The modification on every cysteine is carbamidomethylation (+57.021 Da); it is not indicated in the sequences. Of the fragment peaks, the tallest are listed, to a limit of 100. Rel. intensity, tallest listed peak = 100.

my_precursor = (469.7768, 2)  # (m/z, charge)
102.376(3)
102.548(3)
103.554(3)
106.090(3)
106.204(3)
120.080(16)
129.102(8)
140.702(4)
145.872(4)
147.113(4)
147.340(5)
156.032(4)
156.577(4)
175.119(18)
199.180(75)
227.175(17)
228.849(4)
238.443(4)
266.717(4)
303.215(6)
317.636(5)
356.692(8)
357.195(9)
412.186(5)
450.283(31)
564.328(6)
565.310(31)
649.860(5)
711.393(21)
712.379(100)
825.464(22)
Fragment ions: 120.080 F immonium | 175.119 y1 | 199.180 a2 | 227.175 b2 | 303.215 y2 | 356.692 y5²⁺ | 450.283 y3 | 565.310 y4 | 712.379 y5 | 825.464 y6
Top candidate: LLFN(deam)FKR
Estimated confidence: 99%
Close rivals: none in contention
Formula: C46H71N11O10
Precursor error: +0.5 ppm
Matched intensity: 74%
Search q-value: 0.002
Neutral mass: 937.539 Da
Residues whose order the peaks leave open: none

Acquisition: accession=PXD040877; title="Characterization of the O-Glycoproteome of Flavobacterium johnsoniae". Source species: Flavobacterium johnsoniae UW101. Sample details: strain: UW101; extract: SDS-PAGE gel bands, trypsin digest. Proteins were cut into peptides with trypsin. The experiment used Orbitrap Fusion Lumos as its mass spectrometer.